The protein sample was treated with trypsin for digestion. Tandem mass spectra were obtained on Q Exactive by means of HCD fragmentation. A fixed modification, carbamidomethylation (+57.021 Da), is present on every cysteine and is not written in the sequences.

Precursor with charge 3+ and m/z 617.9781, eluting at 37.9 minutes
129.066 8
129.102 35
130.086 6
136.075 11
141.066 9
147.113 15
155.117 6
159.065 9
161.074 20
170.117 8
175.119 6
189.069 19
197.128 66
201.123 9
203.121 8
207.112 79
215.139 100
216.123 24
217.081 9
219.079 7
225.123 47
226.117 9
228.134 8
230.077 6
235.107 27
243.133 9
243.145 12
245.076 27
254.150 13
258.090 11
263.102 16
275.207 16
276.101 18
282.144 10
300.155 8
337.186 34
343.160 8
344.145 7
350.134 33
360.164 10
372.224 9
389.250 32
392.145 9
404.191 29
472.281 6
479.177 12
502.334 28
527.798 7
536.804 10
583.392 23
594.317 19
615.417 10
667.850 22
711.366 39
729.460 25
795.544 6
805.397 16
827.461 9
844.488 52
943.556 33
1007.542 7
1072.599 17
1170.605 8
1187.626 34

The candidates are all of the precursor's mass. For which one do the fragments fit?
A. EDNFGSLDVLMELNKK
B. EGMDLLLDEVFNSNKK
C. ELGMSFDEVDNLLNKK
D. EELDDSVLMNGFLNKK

Select C (ELGMSFDEVDNLLNKK).

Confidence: 99%
Interpreted peaks:
129.102	y1-H2O
130.086	y1-NH3
147.113	y1
161.074	GM-CO internal
189.069	GM internal
207.112	SF-CO internal
215.139	a2
217.081	DE-CO internal
219.079	MS internal
225.123	b2-H2O
228.134	NL internal
230.077	DN internal
235.107	SF internal
243.133	b2
243.145	NK internal
245.076	DE internal
258.090	GMS-H2O internal
263.102	FD internal
275.207	y2
276.101	GMS internal
282.144	b3-H2O
300.155	b3
343.160	DNL internal
344.145	DEV internal
350.134	SFD internal
372.224	y3-NH3
389.250	y3
392.145	FDE internal
472.281	y8(2+)
479.177	SFDE internal
502.334	y4
527.798	y9-H2O(2+)
536.804	y9(2+)
594.317	y10(2+)
615.417	y5
667.850	y11(2+)
711.366	y12(2+)
729.460	y6
805.397	y14(2+)
827.461	y7-NH3
844.488	y7
943.556	y8
1072.599	y9
1170.605	y10-NH3
1187.626	y10